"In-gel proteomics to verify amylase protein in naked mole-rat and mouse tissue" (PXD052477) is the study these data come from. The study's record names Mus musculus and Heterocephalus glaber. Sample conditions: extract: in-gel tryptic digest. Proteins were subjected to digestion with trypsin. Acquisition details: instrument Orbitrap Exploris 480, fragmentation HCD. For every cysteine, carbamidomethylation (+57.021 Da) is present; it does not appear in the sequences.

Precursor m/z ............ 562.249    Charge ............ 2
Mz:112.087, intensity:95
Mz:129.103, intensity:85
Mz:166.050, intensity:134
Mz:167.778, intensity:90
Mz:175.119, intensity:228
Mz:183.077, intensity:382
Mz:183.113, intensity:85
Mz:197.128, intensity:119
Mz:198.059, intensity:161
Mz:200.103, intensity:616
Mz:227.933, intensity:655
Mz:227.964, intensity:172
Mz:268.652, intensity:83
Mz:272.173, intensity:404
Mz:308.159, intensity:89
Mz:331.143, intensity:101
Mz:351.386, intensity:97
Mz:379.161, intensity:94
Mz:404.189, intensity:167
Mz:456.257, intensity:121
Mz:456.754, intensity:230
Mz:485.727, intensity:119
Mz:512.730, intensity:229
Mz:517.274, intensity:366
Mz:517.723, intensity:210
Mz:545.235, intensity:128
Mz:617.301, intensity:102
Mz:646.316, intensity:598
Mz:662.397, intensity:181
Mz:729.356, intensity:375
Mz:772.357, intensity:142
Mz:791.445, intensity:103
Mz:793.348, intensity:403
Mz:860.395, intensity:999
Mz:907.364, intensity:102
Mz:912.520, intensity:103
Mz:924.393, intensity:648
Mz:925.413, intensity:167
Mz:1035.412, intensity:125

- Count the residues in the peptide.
  Length: 9 residues.

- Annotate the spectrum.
  175.119 is y1 +R, 404.189 is y3 +ND, 517.274 is y4 +L, 646.316 is y5 +E, 793.348 is y6 +M[Oxidation], 924.393 is y7 +M, 200.103 is b2 +AQ, 331.143 is b3 +M, 729.356 is y6-CH4SO, 860.395 is y7-CH4SO, 907.364 is y7-NH3, 517.723 is y8-H2O(2+), 183.077 is b2-NH3, 112.087 is imm R-NH3

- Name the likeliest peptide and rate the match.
  AQMM[Oxidation]ELNDR
ID confidence: 0.99

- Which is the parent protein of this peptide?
  Glial fibrillary acidic protein (Gfap, A0AAX6RIU8, Heterocephalus glaber), residues 71 to 79; it is shared, with other genes numbering 1.

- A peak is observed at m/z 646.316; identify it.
  The peak at m/z 646.316 comes from y5, that is, the last 5 residues (ELNDR), charge 1+.

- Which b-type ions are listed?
  b2 and b3.

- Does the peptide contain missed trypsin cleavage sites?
  No.